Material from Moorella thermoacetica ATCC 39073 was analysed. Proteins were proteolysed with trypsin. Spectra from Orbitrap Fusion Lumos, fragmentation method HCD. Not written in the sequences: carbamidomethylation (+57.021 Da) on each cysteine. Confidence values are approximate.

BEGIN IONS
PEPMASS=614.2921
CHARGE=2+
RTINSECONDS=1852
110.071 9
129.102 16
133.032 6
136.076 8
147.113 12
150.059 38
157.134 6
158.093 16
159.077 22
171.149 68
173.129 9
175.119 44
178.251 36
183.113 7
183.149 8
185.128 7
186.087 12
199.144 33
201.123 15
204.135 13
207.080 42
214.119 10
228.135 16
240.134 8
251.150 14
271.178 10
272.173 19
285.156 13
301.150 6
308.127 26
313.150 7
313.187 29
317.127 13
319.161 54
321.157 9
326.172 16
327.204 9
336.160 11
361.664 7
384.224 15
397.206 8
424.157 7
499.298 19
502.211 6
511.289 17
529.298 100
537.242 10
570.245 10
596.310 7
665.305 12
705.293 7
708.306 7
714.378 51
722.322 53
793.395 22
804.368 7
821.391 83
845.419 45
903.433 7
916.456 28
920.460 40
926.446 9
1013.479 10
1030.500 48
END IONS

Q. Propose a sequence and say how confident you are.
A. IHGNDQGVVTGM (0.99)

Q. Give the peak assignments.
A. imm H = 110.07; y(1) = 150.06; y(2) = 207.08; b(2) = 251.15; internal QGV = 285.16; y(3) = 308.13; b(7)^2 = 361.66; internal QGVV = 384.22; internal HGND = 424.16; b(5) = 537.24; b(6) = 665.31; b(7)-NH3 = 705.29; b(7) = 722.32; a(8) = 793.40; b(8)-NH3 = 804.37; b(8) = 821.39; b(9)-NH3 = 903.43; b(9) = 920.46